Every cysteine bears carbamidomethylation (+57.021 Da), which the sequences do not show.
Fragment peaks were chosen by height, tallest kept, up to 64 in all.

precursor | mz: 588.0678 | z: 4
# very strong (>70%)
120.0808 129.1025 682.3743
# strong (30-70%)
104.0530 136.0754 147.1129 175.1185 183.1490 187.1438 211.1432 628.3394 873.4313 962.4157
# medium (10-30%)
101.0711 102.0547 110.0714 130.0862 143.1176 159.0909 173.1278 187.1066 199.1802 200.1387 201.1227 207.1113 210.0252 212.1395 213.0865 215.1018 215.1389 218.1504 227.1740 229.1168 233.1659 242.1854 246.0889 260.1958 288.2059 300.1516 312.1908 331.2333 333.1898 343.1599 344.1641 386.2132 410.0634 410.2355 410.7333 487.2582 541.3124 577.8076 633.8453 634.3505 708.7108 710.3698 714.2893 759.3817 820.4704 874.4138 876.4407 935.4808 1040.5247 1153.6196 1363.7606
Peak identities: 101.07 Imm-Q, 104.05 Imm-M, 120.08 b2-H2O++, 129.10 y1-H2O+, 130.09 y1-NH3+, 136.08 Imm-Y, 147.11 y1+, 183.15 int. IP-CO, 199.18 int. IL-CO, 200.14 y2-H2O+, 201.12 y2-NH3+, 211.14 int. IP, 218.15 y2+, 227.17 int. IL, 229.12 int. DI, 246.09 int. MN, 331.23 y3+, 410.73 y7-H2O++, 541.31 b6+, 628.34 b7+, 633.85 y11++, 634.35 y11++ isotope, 682.37 y12++, 710.37 y6+, 759.38 b8+, 820.47 y7-H2O+, 873.43 b9+, 935.48 y8-H2O+, 1040.52 y9+, 1153.62 y10+, 1363.76 y12+
Matches:
#1 KQGGLGSMNIPILSDKTYDIAK (confidence 99%)
Modifications: none
Calculated mass: 2348.2410 Da
Mass error: +0.5 ppm
Matched intensity: 60%
Cleavages seen: 12 of 21
Precursor neutral mass: 2348.242 Da

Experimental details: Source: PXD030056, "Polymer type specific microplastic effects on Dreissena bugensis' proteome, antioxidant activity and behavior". The sample originates from Dreissena rostriformis bugensis. Sample conditions: material: digestive gland. Digestion of the proteins employed trypsin. Instrument = Q Exactive HF-X.